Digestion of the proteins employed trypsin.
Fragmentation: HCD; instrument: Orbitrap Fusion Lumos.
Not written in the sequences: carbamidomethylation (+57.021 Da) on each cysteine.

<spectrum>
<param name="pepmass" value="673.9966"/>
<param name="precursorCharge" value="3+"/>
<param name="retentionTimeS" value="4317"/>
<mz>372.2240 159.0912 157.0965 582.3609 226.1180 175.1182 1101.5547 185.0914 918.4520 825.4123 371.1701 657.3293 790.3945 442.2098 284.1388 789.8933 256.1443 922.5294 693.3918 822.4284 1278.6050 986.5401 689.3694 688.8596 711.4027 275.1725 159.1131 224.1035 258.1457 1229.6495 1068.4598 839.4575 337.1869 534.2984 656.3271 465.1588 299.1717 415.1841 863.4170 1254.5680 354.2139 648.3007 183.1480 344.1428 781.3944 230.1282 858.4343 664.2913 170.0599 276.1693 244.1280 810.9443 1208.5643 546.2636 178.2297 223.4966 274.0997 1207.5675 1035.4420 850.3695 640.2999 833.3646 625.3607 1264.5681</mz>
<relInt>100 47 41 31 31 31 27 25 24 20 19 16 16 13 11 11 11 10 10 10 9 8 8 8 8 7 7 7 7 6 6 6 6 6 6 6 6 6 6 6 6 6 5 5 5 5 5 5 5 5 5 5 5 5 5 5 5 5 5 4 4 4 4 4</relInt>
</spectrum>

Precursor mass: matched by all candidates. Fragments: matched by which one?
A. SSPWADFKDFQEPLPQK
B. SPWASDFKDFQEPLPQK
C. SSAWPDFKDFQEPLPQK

B. For the b and y ions, the match counts are 9 for A, 15 for B and 9 for C.

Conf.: 99%
Annotation: 157.0965 [a2] | 159.0912 [W immonium] | 185.0914 [b2] | 226.1180 [internal PQ] | 244.1280 [internal KD] | 256.1443 [internal PW-CO] | 258.1457 [y2-NH3] | 275.1725 [y2] | 276.1693 [internal FK] | 284.1388 [internal PW] | 354.2139 [y3-H2O] | 371.1701 [b3] | 372.2240 [y3] | 442.2098 [b4] | 582.3609 [y5] | 688.8596 [y11 2+] | 693.3918 [y6-H2O] | 711.4027 [y6] | 789.8933 [y13 2+] | 790.3945 [y13 2+ isotope] | 822.4284 [y7-NH3] | 825.4123 [y14 2+] | 839.4575 [y7] | 918.4520 [y15 2+] | 986.5401 [y8] | 1101.5547 [y9] | 1229.6495 [y10]